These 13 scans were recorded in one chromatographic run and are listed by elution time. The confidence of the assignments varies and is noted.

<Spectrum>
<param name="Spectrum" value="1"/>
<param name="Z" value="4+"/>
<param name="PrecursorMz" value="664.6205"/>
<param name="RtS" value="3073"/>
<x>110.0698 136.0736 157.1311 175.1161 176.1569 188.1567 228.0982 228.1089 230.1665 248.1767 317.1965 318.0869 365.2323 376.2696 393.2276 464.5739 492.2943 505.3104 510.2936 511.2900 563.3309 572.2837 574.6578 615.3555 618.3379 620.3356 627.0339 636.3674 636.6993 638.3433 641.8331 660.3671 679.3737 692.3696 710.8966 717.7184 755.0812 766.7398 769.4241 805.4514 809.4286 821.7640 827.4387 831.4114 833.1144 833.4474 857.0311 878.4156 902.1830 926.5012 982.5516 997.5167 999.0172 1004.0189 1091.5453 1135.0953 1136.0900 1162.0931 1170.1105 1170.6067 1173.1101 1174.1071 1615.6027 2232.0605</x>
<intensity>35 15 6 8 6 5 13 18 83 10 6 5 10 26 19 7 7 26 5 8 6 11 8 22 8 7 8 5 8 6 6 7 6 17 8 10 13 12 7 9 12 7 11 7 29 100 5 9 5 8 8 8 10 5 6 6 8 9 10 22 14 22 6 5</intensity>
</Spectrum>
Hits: {"(+229.16)-YVAEIEK(+229.16)EK(+229.16)EEN(+0.98)EK(+229.16)": "secure"}
Explained peaks:
230.1665	intact tag
505.3104	y2
376.2696	y1
393.2276	b1
692.3696	b4
136.0736	immonium Y
755.0812	y13(3+)
717.7184	b12(3+)
365.2323	a1
805.4514	b5
878.4156	y5
618.3379	y6(2+)
636.6993	b10(3+)+i
982.5516	y10(2+)
574.6578	y8(3+)
710.8966	b8(2+)
492.2943	b2
620.3356	y3
660.3671	parent-17(4+)
563.3309	b3
679.3737	b11(3+)
636.3674	b10(3+)

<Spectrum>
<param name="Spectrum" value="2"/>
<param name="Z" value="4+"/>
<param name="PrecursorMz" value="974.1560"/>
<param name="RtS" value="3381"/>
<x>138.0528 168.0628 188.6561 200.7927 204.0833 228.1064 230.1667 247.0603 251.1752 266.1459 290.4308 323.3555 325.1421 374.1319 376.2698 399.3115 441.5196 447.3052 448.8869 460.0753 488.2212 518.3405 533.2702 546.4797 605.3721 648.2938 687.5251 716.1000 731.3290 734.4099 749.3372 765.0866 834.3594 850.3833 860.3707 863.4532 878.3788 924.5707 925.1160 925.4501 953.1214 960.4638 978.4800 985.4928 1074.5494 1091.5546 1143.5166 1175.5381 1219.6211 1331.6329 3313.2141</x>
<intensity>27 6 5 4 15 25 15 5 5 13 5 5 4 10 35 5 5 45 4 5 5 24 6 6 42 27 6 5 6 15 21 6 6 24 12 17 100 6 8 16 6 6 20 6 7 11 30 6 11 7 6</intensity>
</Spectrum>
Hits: {"(+229.16)-DTSDTEPPAPM(+15.99)EETSMMEEC(+57.02)Q(+0.98)GTLDEESAAK(+229.16) via the M+2 peak": "outside chance", "(+229.16)-DTSDTEPPAPM(+15.99)EETSMMEEC(+57.02)QGTLDEESAAK(+229.16) via the M+3 peak": "outside chance", "(+229.16)-DTSDTEPPAPMEETSM(+15.99)MEEC(+57.02)QGTLDEESAAK(+229.16) via the M+3 peak": "outside chance", "(+229.16)-DTSDTEPPAPMEETSMM(+15.99)EEC(+57.02)QGTLDEESAAK(+229.16) via the M+3 peak": "outside chance"}
Explained peaks for the leading candidate:
878.3788	b6
447.3052	y2
605.3721	y4
376.2698	y1
1143.5166	b9
648.2938	b4
850.3833	a6
518.3405	y3
749.3372	b5
978.4800	y7
863.4532	y6
734.4099	y5
230.1667	intact tag
266.1459	internal PPA
860.3707	b6-18
1091.5546	y8
374.1319	internal PM(+15.99)E
731.3290	b5-18
960.4638	y7-18
533.2702	b3

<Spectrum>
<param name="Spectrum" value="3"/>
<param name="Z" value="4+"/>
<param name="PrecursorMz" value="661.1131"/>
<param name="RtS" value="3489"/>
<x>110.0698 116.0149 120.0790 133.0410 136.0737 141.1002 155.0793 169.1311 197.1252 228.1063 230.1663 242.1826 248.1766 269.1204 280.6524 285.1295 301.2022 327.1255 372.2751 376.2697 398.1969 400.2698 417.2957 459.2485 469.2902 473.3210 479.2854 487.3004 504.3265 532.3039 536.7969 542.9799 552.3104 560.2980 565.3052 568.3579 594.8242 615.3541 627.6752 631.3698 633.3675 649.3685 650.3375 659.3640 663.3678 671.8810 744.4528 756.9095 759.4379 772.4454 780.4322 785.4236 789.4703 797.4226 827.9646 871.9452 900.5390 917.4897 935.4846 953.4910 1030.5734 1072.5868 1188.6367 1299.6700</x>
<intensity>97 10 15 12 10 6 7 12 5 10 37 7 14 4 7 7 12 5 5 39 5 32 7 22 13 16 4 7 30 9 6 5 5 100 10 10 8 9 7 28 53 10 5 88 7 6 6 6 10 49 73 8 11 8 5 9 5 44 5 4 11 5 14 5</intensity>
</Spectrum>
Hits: {"AVC(+57.02)VLK(+229.16)GDGPVQGTIHFEQK(+229.16)": "secure"}
Explained peaks:
110.0698	immonium H
780.4322	y4
633.3675	y3
917.4897	y5
376.2697	y1
230.1663	intact tag
504.3265	y2
459.2485	y5(2+)
120.0790	immonium F
1188.6367	y8
169.1311	internal PV-28
133.0410	immonium C(cam)
1030.5734	y6
565.3052	b9(2+)
615.3541	y3-18
797.4226	b14-18(2+)
785.4236	y12(2+)
594.8242	y8(2+)
285.1295	internal HF
487.3004	y2-17
663.3678	b11(2+)
155.0793	internal GP
536.7969	b8(2+)
756.9095	y11(2+)
1072.5868	b8
1299.6700	y9-17
650.3375	y9-17(2+)
197.1252	internal PV
900.5390	b6
327.1255	internal GDGP
479.2854	b7(2+)

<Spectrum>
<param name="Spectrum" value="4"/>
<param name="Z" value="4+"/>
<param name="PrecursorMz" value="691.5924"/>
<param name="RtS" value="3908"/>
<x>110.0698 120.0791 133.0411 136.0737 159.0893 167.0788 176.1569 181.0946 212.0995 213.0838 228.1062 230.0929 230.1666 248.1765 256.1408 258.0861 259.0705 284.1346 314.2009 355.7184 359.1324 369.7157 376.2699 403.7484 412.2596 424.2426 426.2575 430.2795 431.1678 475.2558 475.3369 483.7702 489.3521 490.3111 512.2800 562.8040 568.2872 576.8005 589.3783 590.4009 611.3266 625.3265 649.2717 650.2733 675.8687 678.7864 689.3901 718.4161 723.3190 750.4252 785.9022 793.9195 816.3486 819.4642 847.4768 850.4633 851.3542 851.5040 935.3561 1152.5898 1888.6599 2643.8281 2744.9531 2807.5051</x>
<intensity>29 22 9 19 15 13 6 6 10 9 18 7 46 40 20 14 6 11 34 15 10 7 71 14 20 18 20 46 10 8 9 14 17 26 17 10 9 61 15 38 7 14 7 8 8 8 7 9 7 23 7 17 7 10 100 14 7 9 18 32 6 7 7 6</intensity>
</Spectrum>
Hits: {"(+229.16)-C(+57.02)SGN(+0.98)GGGDVHQGFQSLLTEVNK(+229.16)": "probable"}
Explained peaks:
376.2699	y1
230.1666	intact tag
314.2009	internal SLL
110.0698	immonium H
490.3111	y2
120.0791	immonium F
935.3561	b8
589.3783	y3
819.4642	y5
133.0411	immonium C(cam)
718.4161	y4
678.7864	b12(2+)
650.2733	b11(2+)
816.3486	b14(2+)
851.3542	b15-17(2+)
649.2717	b4

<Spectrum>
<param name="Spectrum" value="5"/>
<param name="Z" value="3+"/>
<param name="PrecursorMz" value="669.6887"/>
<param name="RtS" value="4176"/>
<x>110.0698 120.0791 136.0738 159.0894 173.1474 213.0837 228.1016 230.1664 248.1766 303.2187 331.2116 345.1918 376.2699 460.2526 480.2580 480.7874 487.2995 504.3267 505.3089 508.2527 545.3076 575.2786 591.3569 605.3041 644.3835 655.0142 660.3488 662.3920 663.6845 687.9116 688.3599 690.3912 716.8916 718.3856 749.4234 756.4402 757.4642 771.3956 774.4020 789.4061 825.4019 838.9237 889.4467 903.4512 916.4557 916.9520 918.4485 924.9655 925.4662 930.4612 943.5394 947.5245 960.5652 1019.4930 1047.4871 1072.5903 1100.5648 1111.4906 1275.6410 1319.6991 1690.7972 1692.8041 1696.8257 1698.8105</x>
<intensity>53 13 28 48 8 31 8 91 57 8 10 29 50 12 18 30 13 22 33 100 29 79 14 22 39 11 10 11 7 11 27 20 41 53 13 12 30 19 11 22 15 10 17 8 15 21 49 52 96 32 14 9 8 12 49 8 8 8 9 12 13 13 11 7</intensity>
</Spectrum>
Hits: {"(+229.16)-TEDLTEEWLREK(+229.16)": "secure"}
Explained peaks:
230.1664	intact tag
575.2786	b3
376.2699	y1
1047.4871	b7
918.4485	b6
159.0894	immonium W
716.8916	y9(2+)
644.3835	y3-17
505.3089	y2
757.4642	y4-17
480.7874	y5(2+)
545.3076	y6(2+)
688.3599	b4
789.4061	b5
771.3956	b5-18
943.5394	y5-17
487.2995	y2-18
1319.6991	y8
460.2526	b2
1019.4930	a7
774.4020	y10(2+)
331.2116	b1
838.9237	y11(2+)
660.3488	y8(2+)
303.2187	a1
1072.5903	y6-17
960.5652	y5
663.6845	parent-18(3+)

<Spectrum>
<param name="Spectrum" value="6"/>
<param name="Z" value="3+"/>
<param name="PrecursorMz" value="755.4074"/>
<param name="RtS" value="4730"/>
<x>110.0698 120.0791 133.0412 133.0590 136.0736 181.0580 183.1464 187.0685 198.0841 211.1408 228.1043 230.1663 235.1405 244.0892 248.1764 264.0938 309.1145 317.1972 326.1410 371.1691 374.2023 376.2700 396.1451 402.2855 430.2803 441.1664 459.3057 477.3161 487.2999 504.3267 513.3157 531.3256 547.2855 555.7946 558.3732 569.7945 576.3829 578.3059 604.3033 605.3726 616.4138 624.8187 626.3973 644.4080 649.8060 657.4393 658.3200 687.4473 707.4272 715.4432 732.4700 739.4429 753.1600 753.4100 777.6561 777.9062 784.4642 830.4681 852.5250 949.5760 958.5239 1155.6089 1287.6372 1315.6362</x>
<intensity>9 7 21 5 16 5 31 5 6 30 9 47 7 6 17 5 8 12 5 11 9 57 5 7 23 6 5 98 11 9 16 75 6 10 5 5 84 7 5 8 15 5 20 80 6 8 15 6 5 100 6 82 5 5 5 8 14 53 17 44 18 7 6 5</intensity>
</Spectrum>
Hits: {"(+229.16)-SITIANQTN(-17.03)C(+57.02)PLYVTK(+229.16)": "outside chance", "(+229.16)-SITIAN(-17.03)QTNC(+57.02)PLYVTK(+229.16)": "outside chance", "(+229.16)-SITIANQ(-17.03)TNC(+57.02)PLYVTK(+229.16)": "outside chance"}
Too few site-determining ions to place the modification firmly.
Explained peaks for the leading candidate:
715.4432	b5
477.3161	y2
576.3829	y3
739.4429	y4
644.4080	b4
531.3256	b3
376.2700	y1
230.1663	intact tag
949.5760	y6
183.1464	internal PL-28
211.1408	internal PL
430.2803	b2
133.0412	immonium C(cam)
626.3973	b4-18
852.5250	y5
136.0736	immonium Y
513.3157	b3-18
616.4138	a4
317.1972	b1
371.1691	internal C(+57.02)PL
374.2023	internal PLY
402.2855	a2
1155.6089	b9
1287.6372	a10
687.4473	a5
441.1664	internal NQTN(-17.03)
558.3732	y3-18
459.3057	y2-18
1315.6362	b10

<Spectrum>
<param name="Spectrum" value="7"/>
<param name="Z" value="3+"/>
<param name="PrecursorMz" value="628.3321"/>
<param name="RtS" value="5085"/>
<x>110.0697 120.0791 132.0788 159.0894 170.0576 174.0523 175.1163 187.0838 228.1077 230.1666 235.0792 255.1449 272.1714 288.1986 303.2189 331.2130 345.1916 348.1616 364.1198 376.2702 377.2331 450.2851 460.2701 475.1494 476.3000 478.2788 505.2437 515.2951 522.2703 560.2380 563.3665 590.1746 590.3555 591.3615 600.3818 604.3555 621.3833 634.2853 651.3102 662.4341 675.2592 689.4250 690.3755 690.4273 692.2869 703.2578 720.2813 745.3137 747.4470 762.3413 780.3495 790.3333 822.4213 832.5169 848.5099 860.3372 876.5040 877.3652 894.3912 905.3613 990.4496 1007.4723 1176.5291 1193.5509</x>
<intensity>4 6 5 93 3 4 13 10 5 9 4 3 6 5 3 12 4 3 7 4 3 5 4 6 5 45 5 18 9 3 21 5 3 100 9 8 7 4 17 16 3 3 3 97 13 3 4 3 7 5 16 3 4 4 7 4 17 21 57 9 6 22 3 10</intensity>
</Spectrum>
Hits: {"(+229.16)-TFLVWINEED(-18.01)HLR": "probable"}
Explained peaks:
591.3615	b3
690.4273	b4
159.0894	immonium W
894.3912	y7
478.2788	b2
1007.4723	y8
877.3652	y7-17
563.3665	a3
876.5040	b5
651.3102	y5
662.4341	a4
780.3495	y6
175.1163	y1
331.2130	b1
1193.5509	y9
230.1666	intact tag
522.2703	y4
364.1198	internal ED(-18.01)H
848.5099	a5
120.0791	immonium F
990.4496	y8-17
450.2851	a2
762.3413	y6-18
288.1986	y2
505.2437	y4-17
460.2701	b2-18
634.2853	y5-17
235.0792	internal D(-18.01)H
110.0697	immonium H
303.2189	a1
348.1616	internal D(-18.01)HL
1176.5291	y9-17

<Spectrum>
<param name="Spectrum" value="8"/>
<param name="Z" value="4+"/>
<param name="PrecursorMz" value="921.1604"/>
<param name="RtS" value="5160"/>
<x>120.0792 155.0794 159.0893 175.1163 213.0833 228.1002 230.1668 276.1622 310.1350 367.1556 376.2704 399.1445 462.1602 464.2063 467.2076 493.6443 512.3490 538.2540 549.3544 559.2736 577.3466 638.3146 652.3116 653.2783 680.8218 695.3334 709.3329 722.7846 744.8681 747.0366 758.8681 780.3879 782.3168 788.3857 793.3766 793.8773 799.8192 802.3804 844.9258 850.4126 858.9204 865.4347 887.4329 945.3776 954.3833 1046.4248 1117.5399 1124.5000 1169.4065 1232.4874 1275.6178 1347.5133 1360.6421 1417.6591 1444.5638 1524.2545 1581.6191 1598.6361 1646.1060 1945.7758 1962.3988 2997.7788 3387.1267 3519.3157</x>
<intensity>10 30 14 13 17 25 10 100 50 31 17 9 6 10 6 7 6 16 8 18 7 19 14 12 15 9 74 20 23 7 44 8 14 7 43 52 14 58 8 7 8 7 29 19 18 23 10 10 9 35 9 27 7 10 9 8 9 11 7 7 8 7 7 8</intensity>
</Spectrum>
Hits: {"(+229.16)-ERGWSGNTWGGVSIGPPDPGPN(+0.98)GETYEDFDTR via the M+1 peak": "probable"}
Explained peaks:
276.1622	y2
709.3329	b11(2+)
802.3804	b13(2+)
793.8773	b13-18(2+)+i
310.1350	internal PPD
758.8681	b12(2+)
793.3766	b13-18(2+)
1232.4874	y10
367.1556	internal GPPD
155.0794	internal GP
887.4329	b15(2+)
1347.5133	y11
1046.4248	y8
722.7846	y12(2+)
945.3776	y7
954.3833	y17(2+)
559.2736	b8(2+)
213.0833	internal PD
538.2540	y4
680.8218	b10(2+)
782.3168	y6
652.3116	b9(2+)
799.8192	y14(2+)
159.0893	immonium W
175.1163	y1
653.2783	y5
1598.6361	y14
1117.5399	b8
230.1668	intact tag
464.2063	internal PPDPG
120.0792	immonium F
1417.6591	b11
1581.6191	y14-17
1444.5638	y12
399.1445	internal PN(+0.98)GE
858.9204	b14(2+)
1360.6421	b10
850.4126	b14-17(2+)

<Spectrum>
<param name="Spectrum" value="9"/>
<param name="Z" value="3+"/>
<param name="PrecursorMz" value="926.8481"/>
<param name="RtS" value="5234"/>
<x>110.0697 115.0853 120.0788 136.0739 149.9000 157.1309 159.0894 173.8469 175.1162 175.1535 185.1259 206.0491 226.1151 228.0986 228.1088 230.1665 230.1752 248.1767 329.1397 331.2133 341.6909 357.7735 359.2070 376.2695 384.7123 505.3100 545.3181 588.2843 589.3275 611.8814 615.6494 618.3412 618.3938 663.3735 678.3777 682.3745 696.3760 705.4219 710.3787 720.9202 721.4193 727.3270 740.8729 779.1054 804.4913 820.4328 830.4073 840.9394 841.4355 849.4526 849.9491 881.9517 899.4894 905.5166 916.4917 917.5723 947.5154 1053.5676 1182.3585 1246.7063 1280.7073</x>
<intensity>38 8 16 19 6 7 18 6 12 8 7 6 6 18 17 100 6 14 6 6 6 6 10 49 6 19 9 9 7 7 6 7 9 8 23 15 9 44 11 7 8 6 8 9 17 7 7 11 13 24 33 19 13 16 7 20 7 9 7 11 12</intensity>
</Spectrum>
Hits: {"(+229.16)-EM(+15.99)SK(+229.16)LNQNLNDVLVSLEK(+229.16) via the M+1 peak": "uncertain", "(+229.16)-EM(+15.99)SK(+229.16)LNQNLN(+0.98)DVLVSLEK(+229.16)": "uncertain"}
Either deamidation, or the instrument picked a heavier isotope.
Explained peaks for the leading candidate:
230.1665	intact tag
376.2695	y1
705.4219	y4
849.9491	y13-17(2+)+i
849.4526	y13-17(2+)
917.5723	y6
505.3100	y2
804.4913	y5
710.3787	b8(2+)
359.2070	b1
618.3938	y3
589.3275	b6(2+)
331.2133	a1
329.1397	internal NDV

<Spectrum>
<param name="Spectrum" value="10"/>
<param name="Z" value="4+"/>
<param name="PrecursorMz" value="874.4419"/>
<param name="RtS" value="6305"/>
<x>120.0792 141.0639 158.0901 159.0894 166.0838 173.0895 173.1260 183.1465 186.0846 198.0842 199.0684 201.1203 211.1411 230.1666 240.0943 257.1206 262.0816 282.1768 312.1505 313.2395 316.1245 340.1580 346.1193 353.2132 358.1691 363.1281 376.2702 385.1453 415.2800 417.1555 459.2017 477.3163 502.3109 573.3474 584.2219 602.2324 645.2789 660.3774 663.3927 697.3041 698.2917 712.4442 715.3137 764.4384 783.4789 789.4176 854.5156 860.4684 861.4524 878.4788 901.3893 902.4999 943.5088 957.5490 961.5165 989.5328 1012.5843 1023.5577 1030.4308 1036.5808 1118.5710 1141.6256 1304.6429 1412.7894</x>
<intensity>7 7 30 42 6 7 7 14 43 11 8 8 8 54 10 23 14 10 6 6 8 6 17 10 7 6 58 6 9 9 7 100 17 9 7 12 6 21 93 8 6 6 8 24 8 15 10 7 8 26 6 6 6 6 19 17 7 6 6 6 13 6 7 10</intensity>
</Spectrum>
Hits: {"NAATEDLWESLESASGK(+229.16)PIAAVM(+15.99)NTWTK(+229.16)": "probable"}
Explained peaks:
477.3163	y2
663.3927	y3
376.2702	y1
230.1666	intact tag
186.0846	b2
159.0894	immonium W
158.0901	a2
878.4788	y5
764.4384	y4
257.1206	b3
961.5165	y6-64
502.3109	internal SGK(+229.16)
346.1193	internal TED
183.1465	internal PI-28
262.0816	internal M(+15.99)N
602.2324	b6
240.0943	b3-17
282.1768	internal PIA
353.2132	internal PIAA
1412.7894	y11-64
573.3474	internal ASGK(+229.16)
417.1555	internal ATED
415.2800	internal GK(+229.16)
861.4524	y5-17
715.3137	b7
211.1411	internal PI
201.1203	internal SL
697.3041	b7-18
316.1245	internal WE
173.1260	internal SL-28
860.4684	y5-18
459.2017	internal TEDL
358.1691	b4
584.2219	b6-18
173.0895	internal AT
363.1281	internal M(+15.99)NT
698.2917	b7-17
1030.4308	b9
901.3893	b8
340.1580	b4-18

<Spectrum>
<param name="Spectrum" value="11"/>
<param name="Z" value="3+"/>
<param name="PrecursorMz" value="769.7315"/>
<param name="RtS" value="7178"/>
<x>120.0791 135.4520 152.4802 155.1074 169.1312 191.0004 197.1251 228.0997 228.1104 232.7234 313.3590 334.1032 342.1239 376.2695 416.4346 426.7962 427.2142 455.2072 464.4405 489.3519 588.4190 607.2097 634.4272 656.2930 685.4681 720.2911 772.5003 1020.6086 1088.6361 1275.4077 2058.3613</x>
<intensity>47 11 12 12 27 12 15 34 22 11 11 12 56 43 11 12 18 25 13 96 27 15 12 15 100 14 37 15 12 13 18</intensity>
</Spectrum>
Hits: {"M(+15.99)GESWIPEDLLTFSPVLK(+229.16)": "probable"}
Explained peaks:
685.4681	y4
489.3519	y2
342.1239	internal PED
120.0791	immonium F
376.2695	y1
772.5003	y5
169.1312	internal PV-28
588.4190	y3
455.2072	internal IPED
656.2930	b6-64
1020.6086	y7
197.1251	internal PV
607.2097	b5
720.2911	b6
334.1032	b3

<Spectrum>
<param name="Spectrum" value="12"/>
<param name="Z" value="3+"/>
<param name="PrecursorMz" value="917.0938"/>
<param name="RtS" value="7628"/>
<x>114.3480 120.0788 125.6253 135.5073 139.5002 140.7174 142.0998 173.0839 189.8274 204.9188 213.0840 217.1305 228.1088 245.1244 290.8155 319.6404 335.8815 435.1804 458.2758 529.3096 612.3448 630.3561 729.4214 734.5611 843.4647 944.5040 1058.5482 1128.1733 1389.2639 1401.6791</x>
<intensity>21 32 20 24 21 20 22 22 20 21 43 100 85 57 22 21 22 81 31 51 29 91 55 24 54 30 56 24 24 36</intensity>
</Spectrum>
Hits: {"(+229.16)-DLATVNTNPFDEPDVTELNPFGD": "probable"}
Explained peaks:
217.1305	internal PF-28
630.3561	b4
435.1804	y4
245.1244	internal PF
1058.5482	b8
729.4214	b5
843.4647	b6
529.3096	b3
213.0840	internal PD
120.0788	immonium F
458.2758	b2
944.5040	b7
612.3448	b4-18

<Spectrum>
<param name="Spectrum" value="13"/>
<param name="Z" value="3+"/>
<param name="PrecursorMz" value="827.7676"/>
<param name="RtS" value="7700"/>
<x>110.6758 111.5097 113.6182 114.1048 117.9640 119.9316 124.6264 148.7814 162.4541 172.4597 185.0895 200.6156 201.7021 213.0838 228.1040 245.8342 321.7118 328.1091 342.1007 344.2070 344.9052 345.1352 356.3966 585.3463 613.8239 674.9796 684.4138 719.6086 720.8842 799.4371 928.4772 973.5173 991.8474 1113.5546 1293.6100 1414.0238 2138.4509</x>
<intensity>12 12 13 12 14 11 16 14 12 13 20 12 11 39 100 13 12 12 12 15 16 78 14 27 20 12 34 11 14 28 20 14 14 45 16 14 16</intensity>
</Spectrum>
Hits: {"(+229.16)-NIQVDEANLLTWQGLIVPDN": "probable"}
Explained peaks:
345.1352	y3
1113.5546	b8
684.4138	b4
799.4371	b5
585.3463	b3
928.4772	b6
344.2070	b1
328.1091	y3-17

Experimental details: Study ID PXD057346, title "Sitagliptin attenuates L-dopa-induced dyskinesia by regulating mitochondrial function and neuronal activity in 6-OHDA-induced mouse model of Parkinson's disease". Taxonomy: Mus musculus. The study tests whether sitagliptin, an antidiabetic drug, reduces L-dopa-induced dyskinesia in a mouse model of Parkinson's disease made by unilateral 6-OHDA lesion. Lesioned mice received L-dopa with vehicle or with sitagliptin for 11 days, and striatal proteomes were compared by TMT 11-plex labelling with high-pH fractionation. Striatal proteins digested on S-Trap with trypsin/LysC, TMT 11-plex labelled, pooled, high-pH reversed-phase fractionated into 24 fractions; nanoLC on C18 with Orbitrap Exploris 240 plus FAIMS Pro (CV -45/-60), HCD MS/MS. Sample conditions: run type: fraction series; material: striatum; mixed conditions: vehicle + L-dopa and sitagliptin + L-dopa; fraction: fraction 09. Protein cleavage by trypsin. How were the spectra acquired? On Orbitrap Exploris 240, using HCD.